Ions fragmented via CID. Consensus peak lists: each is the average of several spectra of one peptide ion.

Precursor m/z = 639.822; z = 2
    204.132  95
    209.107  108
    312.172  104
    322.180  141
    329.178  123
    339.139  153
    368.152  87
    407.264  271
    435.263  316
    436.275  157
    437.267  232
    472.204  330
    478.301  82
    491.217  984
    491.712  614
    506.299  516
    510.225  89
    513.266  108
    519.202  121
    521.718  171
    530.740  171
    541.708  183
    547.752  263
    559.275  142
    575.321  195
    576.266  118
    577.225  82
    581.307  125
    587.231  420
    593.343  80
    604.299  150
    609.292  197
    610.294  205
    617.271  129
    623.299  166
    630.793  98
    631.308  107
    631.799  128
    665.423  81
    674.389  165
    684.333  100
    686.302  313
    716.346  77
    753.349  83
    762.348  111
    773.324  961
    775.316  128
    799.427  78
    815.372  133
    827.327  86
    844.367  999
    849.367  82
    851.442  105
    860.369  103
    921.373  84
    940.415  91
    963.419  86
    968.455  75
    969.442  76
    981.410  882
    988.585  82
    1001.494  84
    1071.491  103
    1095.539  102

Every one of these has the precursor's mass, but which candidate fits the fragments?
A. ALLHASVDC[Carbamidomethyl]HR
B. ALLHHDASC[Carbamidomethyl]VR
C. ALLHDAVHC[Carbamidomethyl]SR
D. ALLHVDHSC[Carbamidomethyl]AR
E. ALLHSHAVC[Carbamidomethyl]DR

A: ALLHASVDC[Carbamidomethyl]HR. b and y ions matched: 13 for A, 6 for B, 6 for C, 6 for D and 6 for E.

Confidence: 99%
What each peak is: 844.367 = y7, 491.217 = y8++, 773.324 = y6, 981.410 = y8, 491.712 = y8++ isotope, 506.299 = b5, 587.231 = y4, 472.204 = y3, 435.263 = b4, 686.302 = y5, 547.752 = y9++, 575.321 = b6-H2O, 674.389 = b7-H2O, 604.299 = y10++, 322.180 = internal LHA, 631.799 = p-NH3++ isotope, 631.308 = p-NH3++, 312.172 = y2, 630.793 = p-H2O++, 827.327 = y7-NH3, 963.419 = y8-H2O, 593.343 = b6